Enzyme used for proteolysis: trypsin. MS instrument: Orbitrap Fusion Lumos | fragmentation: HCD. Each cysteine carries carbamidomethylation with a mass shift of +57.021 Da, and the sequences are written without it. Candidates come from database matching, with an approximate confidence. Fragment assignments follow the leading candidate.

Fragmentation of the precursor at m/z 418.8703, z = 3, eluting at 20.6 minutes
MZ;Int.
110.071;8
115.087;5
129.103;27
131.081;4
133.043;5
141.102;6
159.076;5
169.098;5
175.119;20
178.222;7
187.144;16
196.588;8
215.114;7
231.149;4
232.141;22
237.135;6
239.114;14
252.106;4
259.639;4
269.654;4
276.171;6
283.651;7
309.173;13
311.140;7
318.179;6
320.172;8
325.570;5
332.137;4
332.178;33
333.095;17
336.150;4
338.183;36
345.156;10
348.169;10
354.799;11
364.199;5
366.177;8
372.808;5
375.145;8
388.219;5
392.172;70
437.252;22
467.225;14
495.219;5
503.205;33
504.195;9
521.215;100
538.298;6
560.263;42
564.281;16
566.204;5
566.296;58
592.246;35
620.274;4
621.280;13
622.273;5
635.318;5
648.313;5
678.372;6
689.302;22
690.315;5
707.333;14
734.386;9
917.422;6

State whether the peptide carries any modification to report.
No reportable modification.

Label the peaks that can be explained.
ion	m/z
y1	175.119
y2	232.141
y3	392.172
y3(2+)	196.588
y4	521.215
y5	592.246
y6	689.302
y6(2+)	345.156
y8	917.422
b3	338.183
b4	437.252
b5	566.296
b5(2+)	283.651
b6(2+)	332.178
b7	734.386
y2-NH3	215.114
y3-NH3	375.145
y4-H2O	503.205
y4-H2O(2+)	252.106
y6-H2O(2+)	336.150
b3-H2O	320.172
a5	538.298
int PA-CO	141.102
int PA	169.098
int HV	237.135
int TH	239.114
int HVE-H2O	348.169
int HVE	366.177
int THVE	467.225
imm. H	110.071
imm. C(cam)	133.043

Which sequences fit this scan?
VTHVEPAECGR
Confidence in the match: 99%

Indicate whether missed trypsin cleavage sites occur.
No.

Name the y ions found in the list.
y1, y2, y3, y4, y5, y6 and y8.

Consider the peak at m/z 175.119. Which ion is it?
Assignment for m/z 175.119: y1, i.e. the last residue (R), charge 1+.